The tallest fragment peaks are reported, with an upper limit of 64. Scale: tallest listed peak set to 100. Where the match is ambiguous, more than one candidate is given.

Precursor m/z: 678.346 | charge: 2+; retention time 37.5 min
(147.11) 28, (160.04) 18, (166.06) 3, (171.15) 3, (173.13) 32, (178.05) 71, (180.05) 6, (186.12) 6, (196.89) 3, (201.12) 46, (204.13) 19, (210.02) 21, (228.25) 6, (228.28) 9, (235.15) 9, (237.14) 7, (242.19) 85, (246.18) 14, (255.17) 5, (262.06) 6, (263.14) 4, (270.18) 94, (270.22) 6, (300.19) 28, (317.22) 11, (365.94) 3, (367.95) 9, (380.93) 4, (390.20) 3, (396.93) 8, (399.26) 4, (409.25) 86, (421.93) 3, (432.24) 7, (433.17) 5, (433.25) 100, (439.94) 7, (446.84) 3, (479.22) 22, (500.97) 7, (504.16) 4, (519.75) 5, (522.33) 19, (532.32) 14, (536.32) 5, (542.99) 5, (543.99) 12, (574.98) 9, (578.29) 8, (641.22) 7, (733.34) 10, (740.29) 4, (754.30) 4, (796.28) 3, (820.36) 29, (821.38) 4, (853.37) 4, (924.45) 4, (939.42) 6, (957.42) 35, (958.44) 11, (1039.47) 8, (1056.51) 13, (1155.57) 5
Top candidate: SIVVHSGEDDLGK (secure, 99%)
Formula: C57H94N16O22 | Monoisotopic mass: 1354.6729 Da | Explained intensity: 32% | Bonds covered: 9 of 12 | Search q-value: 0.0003 | Observed mass: 1354.677 Da | Residues whose order the peaks leave open: S1-I2, G7-D9
Identified fragments:
* 147.11 = y(1)
* 204.13 = y(2)
* 317.22 = y(3)
* 432.24 = y(4)
* 733.34 = y(7)
* 820.36 = y(8)
* 957.42 = y(9)
* 479.22 = y(9) 2+
* 1056.51 = y(10)
* 1155.57 = y(11)
* 578.29 = y(11) 2+
* 201.12 = b(2)
* 300.19 = b(3)
* 399.26 = b(4)
* 536.32 = b(5)
* 924.45 = b(9)
* 1039.47 = b(10)
* 186.12 = y(2)-H2O
* 939.42 = y(9)-H2O
* 519.75 = y(10)-H2O 2+
* 173.13 = a(2)

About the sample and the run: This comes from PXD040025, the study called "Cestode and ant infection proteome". The specimen is from Temnothorax nylanderi. The sample was digested using trypsin. Fragmentation was carried out by HCD, with Q Exactive HF as the instrument.